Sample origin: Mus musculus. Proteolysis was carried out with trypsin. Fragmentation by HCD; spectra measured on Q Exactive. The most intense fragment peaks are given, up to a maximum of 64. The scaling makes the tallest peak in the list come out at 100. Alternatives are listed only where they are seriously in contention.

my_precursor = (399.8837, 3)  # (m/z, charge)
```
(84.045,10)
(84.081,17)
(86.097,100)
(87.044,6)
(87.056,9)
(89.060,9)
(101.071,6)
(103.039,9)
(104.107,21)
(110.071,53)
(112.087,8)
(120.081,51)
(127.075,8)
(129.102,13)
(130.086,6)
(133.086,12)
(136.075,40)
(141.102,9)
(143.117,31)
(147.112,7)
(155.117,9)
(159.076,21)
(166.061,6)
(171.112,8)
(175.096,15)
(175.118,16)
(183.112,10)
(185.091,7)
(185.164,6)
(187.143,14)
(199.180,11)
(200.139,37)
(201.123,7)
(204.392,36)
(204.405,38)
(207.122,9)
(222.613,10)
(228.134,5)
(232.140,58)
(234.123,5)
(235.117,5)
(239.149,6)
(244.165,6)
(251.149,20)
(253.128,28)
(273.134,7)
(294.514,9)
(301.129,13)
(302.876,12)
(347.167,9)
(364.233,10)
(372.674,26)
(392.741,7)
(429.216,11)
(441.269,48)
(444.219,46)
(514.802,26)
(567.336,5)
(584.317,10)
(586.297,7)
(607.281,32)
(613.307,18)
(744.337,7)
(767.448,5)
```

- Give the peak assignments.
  {"y1 +R": 175.118, "y2 +G": 232.140, "y3 +D": 347.167, "y4 +P": 444.219, "y4^2+": 222.613, "y5 +Y": 607.281, "y6 +H": 744.337, "y6^2+": 372.674, "y7^2+ +L": 429.216, "b2 +NL": 228.134, "a1": 87.056, "a2": 200.139, "internal LH": 251.149, "internal HY-28": 273.134, "internal HY": 301.129, "internal LLH": 364.233, "Imm-L/I": 86.097, "Imm-H": 110.071, "Imm-R-17": 112.087, "Imm-Y": 136.075}

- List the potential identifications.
  NLLLHYPDGR
Confidence: confident

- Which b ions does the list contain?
  b2.